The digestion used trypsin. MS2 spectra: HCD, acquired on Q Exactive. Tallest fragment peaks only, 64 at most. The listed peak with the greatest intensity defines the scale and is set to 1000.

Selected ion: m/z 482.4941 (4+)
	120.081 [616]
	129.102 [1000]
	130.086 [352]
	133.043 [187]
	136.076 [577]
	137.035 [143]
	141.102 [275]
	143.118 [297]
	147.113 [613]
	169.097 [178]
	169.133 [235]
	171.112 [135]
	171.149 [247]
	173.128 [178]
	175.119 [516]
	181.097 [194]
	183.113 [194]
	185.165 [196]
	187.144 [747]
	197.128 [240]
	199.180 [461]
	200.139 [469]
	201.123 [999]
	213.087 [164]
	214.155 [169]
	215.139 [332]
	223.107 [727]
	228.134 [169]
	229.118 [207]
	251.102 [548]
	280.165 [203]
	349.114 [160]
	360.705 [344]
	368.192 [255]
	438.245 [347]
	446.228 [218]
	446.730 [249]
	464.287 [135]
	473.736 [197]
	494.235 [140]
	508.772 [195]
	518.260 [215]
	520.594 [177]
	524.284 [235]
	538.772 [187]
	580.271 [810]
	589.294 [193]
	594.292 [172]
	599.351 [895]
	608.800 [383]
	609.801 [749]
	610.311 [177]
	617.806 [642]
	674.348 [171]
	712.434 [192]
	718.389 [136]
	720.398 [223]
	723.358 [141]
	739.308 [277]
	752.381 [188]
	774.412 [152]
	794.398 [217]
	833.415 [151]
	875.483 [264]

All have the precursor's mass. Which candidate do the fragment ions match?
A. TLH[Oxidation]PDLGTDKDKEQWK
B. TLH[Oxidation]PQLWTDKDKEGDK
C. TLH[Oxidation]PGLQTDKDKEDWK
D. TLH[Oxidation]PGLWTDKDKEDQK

Candidate A. Matched b and y ions stand at 12 for A, 8 for B, 5 for C and 5 for D.

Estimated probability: 90%
Fragment matches: 129.102 = y1-H2O, 130.086 = y1-NH3, 147.113 = y1, 187.144 = a2, 197.128 = b2-H2O, 215.139 = b2, 368.192 = b3, 520.594 = y13³⁺, 538.772 = y8²⁺, 580.271 = b5, 589.294 = y9²⁺, 594.292 = b15³⁺, 608.800 = y10-H2O²⁺, 617.806 = y10²⁺, 674.348 = y11²⁺, 718.389 = y5, 833.415 = y6